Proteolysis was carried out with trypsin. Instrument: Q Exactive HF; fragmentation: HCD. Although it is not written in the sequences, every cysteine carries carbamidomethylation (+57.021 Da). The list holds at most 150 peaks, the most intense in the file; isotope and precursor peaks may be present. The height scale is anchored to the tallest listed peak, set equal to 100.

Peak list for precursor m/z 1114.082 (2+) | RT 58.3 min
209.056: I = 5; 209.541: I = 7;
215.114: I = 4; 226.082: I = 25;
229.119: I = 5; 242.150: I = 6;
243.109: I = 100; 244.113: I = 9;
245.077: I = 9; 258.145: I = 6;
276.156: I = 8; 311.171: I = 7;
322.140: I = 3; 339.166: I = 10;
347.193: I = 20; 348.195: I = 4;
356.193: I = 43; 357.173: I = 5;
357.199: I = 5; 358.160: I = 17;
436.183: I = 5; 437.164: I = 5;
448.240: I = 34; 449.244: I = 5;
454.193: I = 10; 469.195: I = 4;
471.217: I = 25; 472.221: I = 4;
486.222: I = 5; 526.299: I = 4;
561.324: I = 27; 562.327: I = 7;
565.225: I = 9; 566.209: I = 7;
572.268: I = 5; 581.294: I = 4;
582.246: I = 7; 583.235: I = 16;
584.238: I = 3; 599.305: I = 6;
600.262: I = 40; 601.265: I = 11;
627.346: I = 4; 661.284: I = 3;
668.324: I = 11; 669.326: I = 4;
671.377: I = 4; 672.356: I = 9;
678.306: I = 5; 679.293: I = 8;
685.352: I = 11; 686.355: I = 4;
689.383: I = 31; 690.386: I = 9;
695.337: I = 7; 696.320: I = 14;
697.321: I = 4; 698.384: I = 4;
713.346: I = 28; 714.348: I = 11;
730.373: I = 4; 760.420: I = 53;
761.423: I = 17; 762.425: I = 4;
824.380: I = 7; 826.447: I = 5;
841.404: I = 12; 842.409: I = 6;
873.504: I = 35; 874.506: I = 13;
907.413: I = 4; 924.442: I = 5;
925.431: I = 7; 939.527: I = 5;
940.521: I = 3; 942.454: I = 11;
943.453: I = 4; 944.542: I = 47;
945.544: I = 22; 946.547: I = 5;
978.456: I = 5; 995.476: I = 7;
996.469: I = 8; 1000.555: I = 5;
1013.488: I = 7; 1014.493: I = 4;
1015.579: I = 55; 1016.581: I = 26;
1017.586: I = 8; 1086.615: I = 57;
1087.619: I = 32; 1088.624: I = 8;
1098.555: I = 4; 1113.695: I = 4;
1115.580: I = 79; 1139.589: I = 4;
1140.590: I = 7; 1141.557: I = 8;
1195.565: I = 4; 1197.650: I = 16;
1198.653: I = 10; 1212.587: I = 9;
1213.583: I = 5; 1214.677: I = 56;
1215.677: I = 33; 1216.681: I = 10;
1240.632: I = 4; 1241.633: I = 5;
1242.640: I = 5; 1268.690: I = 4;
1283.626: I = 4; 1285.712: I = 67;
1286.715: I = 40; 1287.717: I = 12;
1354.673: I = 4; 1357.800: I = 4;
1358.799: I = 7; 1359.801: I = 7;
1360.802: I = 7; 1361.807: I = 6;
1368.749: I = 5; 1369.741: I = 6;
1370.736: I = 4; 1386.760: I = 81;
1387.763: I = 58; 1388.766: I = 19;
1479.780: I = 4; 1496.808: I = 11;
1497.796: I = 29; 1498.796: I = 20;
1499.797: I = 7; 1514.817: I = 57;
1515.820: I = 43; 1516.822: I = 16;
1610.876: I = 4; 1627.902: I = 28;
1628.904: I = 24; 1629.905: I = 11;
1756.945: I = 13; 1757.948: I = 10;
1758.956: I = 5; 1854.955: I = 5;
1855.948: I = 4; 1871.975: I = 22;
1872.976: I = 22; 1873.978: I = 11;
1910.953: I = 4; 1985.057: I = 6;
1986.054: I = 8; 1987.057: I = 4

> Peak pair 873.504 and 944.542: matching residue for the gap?
The gap equals 71.038 and corresponds to alanine (A), which has a residue mass of 71.037.

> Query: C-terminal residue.
K = lysine.

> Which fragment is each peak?
a2 (215.114), b2-NH3 (226.082), internal LD (229.119), internal QL (242.150), b2 (243.109), b2 13C (244.113), internal DE (245.077), y2-H2O (258.145), y2 (276.156), b3-NH3 (339.166), y3 (347.193), y3 13C (348.195), b3 (356.193), b3 13C (357.199), internal LDE (358.160), y4 (448.240), y4 13C (449.244), b4-NH3 (454.193), b4 (471.217), b4 13C (472.221), internal QLDE (486.222), y5 (561.324), y5 13C (562.327), a5 (572.268), b5-H2O (582.246), b5-NH3 (583.235), b5-NH3 13C (584.238), b5 (600.262), b5 13C (601.265), y6-H2O (671.377), y6-NH3 (672.356), a6 (685.352), a6 13C (686.355), y6 (689.383), y6 13C (690.386), b6-H2O (695.337), b6-NH3 (696.320), b6-NH3 13C (697.321), b6 (713.346), b6 13C (714.348), y7 (760.420), y7 13C (761.423), y7 13C2 (762.425), b7-NH3 (824.380), b7 (841.404), b7 13C (842.409), y8 (873.504), y8 13C (874.506), b8-H2O (924.442), b8-NH3 (925.431), b8 (942.454), b8 13C (943.453), y9 (944.542), y9 13C (945.544), y9 13C2 (946.547), b9-H2O (995.476), b9-NH3 (996.469), b9 (1013.488), b9 13C (1014.493), y10 (1015.579), y10 13C (1016.581), y10 13C2 (1017.586), y11 (1086.615), y11 13C (1087.619), y11 13C2 (1088.624), b10 (1141.557), b11-NH3 (1195.565), y12-NH3 (1197.650), y12-NH3 13C (1198.653), b11 (1212.587), b11 13C (1213.583), y12 (1214.677), y12 13C (1215.677), y12 13C2 (1216.681), y13-NH3 (1268.690), b12 (1283.626), y13 (1285.712), y13 13C (1286.715), y13 13C2 (1287.717), y14-H2O (1368.749), y14-NH3 (1369.741), y14-NH3 13C (1370.736), y14 (1386.760), y14 13C (1387.763), y14 13C2 (1388.766), y15-H2O (1496.808), y15-NH3 (1497.796), y15-NH3 13C (1498.796), y15-NH3 13C2 (1499.797), y15 (1514.817), y15 13C (1515.820), y15 13C2 (1516.822), y16-NH3 (1610.876), y16 (1627.902), y16 13C (1628.904), y16 13C2 (1629.905), y17 (1756.945), y17 13C (1757.948), y17 13C2 (1758.956), y18-NH3 (1854.955), y18-NH3 13C (1855.948), y18 (1871.975), y18 13C (1872.976), y18 13C2 (1873.978), y19 (1985.057), y19 13C (1986.054), y19 13C2 (1987.057)

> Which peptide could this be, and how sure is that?
NQLDELQTAQAAALAQLTAEK - firm

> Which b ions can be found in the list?
b2, b3, b4, b5, b6, b7, b8, b9, b10, b11 and b12.

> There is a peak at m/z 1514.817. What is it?
Ion: y15. m/z: 1514.817. Corresponds to the last 15 residues (QTAQAAALAQLTAEK), charge 1+.

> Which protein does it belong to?
Sll1665 protein (sll1665, P72805), residues 80 to 100.